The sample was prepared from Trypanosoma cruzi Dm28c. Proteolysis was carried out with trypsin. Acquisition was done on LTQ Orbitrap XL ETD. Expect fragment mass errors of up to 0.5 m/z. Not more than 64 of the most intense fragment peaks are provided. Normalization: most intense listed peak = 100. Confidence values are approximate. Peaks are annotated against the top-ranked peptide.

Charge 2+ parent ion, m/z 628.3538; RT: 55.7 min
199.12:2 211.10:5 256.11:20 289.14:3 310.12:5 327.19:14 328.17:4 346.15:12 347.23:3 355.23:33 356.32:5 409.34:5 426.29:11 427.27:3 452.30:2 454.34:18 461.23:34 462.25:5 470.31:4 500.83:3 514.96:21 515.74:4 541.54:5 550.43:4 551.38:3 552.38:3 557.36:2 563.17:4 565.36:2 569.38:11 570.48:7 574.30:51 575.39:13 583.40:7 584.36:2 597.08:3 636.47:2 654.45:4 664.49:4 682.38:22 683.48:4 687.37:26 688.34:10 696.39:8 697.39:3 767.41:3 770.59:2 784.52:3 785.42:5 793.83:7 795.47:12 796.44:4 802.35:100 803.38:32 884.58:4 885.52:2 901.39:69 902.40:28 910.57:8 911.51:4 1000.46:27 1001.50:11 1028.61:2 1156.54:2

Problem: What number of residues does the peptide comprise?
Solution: Length: 12 residues.

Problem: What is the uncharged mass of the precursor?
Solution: Result 1254.693 Da; calc: (m/z − 1.00728) × 2.

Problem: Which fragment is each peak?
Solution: 289.14 y2; 346.15 y3; 461.23 y4; 574.30 y5; 687.37 y6; 802.35 y7; 901.39 y8; 1000.46 y9; 500.83 y9(2+); 550.43 y10(2+); 1156.54 y11; 256.11 b3; 355.23 b4; 454.34 b5; 569.38 b6; 682.38 b7; 795.47 b8; 910.57 b9; 785.42 y7-17; 664.49 b7-18; 327.19 a4; 426.29 a5; 654.45 a7; 356.32 b4 M+1; 462.25 y4 M+1; 575.39 y5 M+1; 683.48 b7 M+1; 688.34 y6 M+1; 796.44 b8 M+1; 803.38 y7 M+1; 902.40 y8 M+1; 911.51 b9 M+1; 1001.50 y9 M+1

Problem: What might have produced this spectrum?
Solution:
* VGVVVDIIDGNR - confident, 99%

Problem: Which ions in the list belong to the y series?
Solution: y2, y3, y4, y5, y6, y7, y8, y9, y10 and y11.

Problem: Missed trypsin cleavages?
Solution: No.